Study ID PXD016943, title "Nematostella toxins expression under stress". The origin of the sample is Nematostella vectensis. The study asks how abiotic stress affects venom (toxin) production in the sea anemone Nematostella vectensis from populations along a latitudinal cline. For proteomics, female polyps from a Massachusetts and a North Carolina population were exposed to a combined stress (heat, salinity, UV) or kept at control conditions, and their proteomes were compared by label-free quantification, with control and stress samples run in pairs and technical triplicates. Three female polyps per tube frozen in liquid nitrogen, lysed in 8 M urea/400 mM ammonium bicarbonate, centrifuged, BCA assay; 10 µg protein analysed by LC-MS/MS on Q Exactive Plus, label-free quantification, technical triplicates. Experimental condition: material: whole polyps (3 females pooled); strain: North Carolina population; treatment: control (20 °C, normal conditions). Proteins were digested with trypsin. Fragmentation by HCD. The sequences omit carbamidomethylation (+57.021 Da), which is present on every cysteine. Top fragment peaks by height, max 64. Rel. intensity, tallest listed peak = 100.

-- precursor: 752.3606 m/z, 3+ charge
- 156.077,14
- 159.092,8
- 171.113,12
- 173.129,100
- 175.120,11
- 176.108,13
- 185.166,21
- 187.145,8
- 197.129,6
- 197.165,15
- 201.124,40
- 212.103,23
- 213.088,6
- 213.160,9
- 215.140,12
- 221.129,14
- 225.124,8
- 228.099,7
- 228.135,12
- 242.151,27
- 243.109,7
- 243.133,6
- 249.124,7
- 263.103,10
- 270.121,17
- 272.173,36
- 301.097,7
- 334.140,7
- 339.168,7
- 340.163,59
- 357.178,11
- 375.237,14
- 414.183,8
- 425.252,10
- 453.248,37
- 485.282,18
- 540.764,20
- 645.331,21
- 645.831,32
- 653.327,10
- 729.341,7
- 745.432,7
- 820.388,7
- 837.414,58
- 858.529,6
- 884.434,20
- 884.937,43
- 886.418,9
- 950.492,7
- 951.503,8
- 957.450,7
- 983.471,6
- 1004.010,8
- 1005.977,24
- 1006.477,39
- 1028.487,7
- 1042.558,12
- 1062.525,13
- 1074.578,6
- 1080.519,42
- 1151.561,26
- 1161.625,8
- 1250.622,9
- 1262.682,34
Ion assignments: 886.42: y7; 983.47: y8 +P; 1080.52: y9 +P; 540.76: y9^2; 1151.56: y10 +A; 1250.62: y11 +V; 201.12: b2 +TV; 1062.53: y9-H2O; 173.13: a2; 334.14: internal-FDA
Best candidate: TVFDAEDNLVAPPHDIDCVK
Posterior probability: 90%
Mods: only the fixed ones
Calculated monoisotopic mass: 2254.0576 Da
Mass error: +1.1 ppm
Explained intensity: 24%
Cleavages seen: 6 of 19
Taxon: Nematostella vectensis
Observed mass: 2254.060 Da
Order not shown by the fragments: T1-V2, F3-L9, H14-K20